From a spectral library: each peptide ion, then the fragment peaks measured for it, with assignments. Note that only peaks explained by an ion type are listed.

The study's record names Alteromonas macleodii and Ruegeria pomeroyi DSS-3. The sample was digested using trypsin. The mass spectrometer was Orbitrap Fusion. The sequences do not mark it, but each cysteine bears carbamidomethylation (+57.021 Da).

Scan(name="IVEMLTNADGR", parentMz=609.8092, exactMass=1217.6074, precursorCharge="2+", ions={158.092: (86, "y1-NH3"), 175.119: (312, "y1"), 185.165: (999, "a2"), 187.071: (56, "internal AD"), 187.144: (57, "internal LT-CO"), 213.159: (568, "b2"), 215.139: (47, "internal LT"), 232.140: (593, "y2"), 233.095: (103, "internal EM-CO"), 261.090: (124, "internal EM"), 342.202: (299, "b3"), 346.178: (89, "internal MLT"), 347.165: (76, "y3"), 360.158: (70, "internal VEM"), 374.171: (170, "internal EML"), 418.204: (93, "y4"), 473.240: (59, "b4"), 515.222: (51, "y5-NH3"), 532.246: (213, "y5"), 616.270: (47, "y6-NH3"), 633.294: (677, "y6"), 746.378: (460, "y7"), 877.416: (437, "y8"), 988.457: (136, "y9-H2O"), 1006.460: (830, "y9"), 1105.525: (132, "y10")})
Conf.: 0.99

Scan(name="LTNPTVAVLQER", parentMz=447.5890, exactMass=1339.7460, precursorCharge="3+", ions={158.092: (100, "y1-NH3"), 175.119: (545, "y1"), 187.144: (88, "a2"), 197.128: (64, "b2-H2O"), 215.139: (89, "b2"), 273.155: (61, "y4^2"), 280.165: (57, "internal PTV-H2O"), 287.134: (64, "y2-NH3"), 298.175: (54, "internal PTV"), 304.164: (144, "y2"), 311.171: (121, "b3-H2O"), 329.182: (98, "b3"), 369.213: (81, "internal PTVA"), 414.205: (63, "y3-H2O"), 415.193: (122, "y3-NH3"), 432.220: (580, "y3"), 509.271: (132, "b5-H2O"), 527.282: (66, "b5"), 528.279: (83, "y4-NH3"), 545.303: (999, "y4"), 608.339: (64, "b6-H2O"), 626.350: (68, "b6"), 644.371: (450, "y5"), 679.372: (49, "b7-H2O"), 697.384: (59, "b7"), 715.408: (496, "y6"), 814.477: (159, "y7")})
Conf.: 0.99